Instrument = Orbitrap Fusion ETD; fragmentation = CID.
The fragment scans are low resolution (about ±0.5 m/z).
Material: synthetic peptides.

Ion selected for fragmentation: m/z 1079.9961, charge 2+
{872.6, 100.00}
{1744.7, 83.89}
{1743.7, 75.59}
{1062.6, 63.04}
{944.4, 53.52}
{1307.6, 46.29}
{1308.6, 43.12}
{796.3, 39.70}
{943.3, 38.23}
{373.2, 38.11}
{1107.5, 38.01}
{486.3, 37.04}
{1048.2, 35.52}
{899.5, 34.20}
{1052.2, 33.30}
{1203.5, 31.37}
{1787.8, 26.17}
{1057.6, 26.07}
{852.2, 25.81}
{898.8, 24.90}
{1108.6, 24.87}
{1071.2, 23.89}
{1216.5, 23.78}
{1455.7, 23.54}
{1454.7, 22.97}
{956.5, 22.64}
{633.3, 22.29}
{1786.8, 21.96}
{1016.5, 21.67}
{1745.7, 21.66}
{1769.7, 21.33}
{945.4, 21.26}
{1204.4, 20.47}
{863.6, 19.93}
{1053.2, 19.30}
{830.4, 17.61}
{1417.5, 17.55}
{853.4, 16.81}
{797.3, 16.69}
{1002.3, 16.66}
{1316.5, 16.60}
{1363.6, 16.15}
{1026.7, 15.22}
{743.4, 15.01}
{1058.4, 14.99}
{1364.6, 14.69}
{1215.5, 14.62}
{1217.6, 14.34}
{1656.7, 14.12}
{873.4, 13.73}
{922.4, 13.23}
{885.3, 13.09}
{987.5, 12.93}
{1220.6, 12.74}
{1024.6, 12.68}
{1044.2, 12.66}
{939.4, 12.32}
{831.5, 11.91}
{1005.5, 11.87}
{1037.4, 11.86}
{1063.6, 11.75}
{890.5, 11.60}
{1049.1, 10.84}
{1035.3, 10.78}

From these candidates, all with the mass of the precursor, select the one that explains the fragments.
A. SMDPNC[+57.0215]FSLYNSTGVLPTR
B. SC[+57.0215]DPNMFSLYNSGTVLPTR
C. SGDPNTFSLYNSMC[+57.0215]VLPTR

Pick B, SC[+57.0215]DPNMFSLYNSGTVLPTR.

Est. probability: 0.99
Fragment ions:
mz,ion
373.2,y3
486.3,y4
743.4,y7
830.4,y8
831.5,y8 13C
852.2,b7
853.4,b7 13C
898.8,y16²⁺
939.4,b8
944.4,y9
945.4,y9 13C
956.5,y17²⁺
1035.3,b9-NH3
1052.2,b9
1053.2,b9 13C
1071.2,precursor-H2O²⁺
1107.5,y10
1108.6,y10 13C
1215.5,b10
1220.6,y11
1307.6,y12
1308.6,y12 13C
1454.7,y13
1656.7,b15-NH3
1769.7,b16-NH3
1786.8,b16
1787.8,b16 13C